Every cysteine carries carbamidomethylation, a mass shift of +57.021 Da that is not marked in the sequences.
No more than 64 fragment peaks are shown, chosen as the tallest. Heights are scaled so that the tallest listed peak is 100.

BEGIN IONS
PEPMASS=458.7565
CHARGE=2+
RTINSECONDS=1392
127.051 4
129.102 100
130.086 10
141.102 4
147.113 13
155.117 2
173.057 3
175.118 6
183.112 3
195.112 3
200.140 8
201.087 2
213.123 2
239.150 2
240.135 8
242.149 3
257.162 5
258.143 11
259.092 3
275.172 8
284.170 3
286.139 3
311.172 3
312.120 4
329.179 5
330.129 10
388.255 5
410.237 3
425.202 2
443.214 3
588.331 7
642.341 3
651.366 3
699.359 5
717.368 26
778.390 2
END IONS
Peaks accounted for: y1-H2O = 129.102, y1-NH3 = 130.086, y1 = 147.113, b2-NH3 = 183.112, b2 = 200.140, y2-H2O = 257.162, y2-NH3 = 258.143, y2 = 275.172, b3-H2O = 311.172, internal EEA-H2O = 312.120, b3 = 329.179, internal EEA = 330.129, y3 = 388.255, internal EEAL = 443.214, y5 = 588.331, b6 = 642.341, y6-H2O = 699.359, y6 = 717.368
Candidates, best first:
- AKEEALQK: high
Monoisotopic mass: 915.5025 Da | Precursor mass error: -4.5 ppm | Matched intensity: 80% | Bonds covered: 5 of 7 | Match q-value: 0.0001 | Observed mass: 915.498 Da | Stretches of unproven order: A1-K2, E4-A5

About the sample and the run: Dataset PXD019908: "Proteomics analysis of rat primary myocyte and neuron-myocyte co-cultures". Species sampled: Rattus norvegicus. Cleaved with trypsin. Spectra from Q Exactive.